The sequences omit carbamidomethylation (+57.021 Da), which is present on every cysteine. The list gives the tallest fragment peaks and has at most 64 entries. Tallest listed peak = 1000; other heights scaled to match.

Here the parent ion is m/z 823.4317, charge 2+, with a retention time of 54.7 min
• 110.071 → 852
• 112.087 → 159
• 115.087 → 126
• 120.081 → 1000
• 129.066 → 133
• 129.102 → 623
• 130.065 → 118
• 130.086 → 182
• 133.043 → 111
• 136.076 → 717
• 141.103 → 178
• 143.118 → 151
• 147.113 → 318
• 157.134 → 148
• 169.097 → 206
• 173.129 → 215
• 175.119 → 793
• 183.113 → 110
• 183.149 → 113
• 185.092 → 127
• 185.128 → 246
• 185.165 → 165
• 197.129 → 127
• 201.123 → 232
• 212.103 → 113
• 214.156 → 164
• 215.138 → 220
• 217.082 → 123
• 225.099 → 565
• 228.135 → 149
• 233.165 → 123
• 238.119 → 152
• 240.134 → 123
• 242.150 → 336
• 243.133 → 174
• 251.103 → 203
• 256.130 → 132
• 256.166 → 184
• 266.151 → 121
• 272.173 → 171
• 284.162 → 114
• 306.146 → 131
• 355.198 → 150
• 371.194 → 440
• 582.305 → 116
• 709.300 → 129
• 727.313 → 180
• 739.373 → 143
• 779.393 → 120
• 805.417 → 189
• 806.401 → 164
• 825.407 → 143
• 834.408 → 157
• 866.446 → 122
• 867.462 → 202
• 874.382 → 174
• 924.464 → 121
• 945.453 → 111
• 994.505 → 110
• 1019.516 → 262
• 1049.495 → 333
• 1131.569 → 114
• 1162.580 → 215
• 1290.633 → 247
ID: IEQIISQGEQLMEK (confidence 90%)
Mods: none; Chemical formula: C70H120N18O25S; Precursor error: +5.8 ppm; Intensity explained: 18%; Protein: Nesprin-1 (SYNE1, U3KP45); Precursor neutral mass: 1644.849 Da; Stretches of unproven order: I1-E2, S6-Q7, G8-E13
Explained peaks: 129.102 y1-H2O; 371.194 b3; 1049.495 y9; 147.113 y1; 215.138 a2; 1162.580 y10; 130.086 y1-NH3; 243.133 b2; 834.408 y7

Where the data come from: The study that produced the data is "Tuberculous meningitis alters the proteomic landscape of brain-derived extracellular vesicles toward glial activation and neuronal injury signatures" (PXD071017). The sample comes from Oryctolagus cuniculus. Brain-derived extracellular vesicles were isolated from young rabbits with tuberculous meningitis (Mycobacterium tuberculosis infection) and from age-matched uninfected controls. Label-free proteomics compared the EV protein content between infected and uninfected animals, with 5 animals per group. Conditions of this sample: material: brain-derived extracellular vesicles. The peptides result from digestion with trypsin. The mass spectrometer used for acquisition was Orbitrap Exploris 240.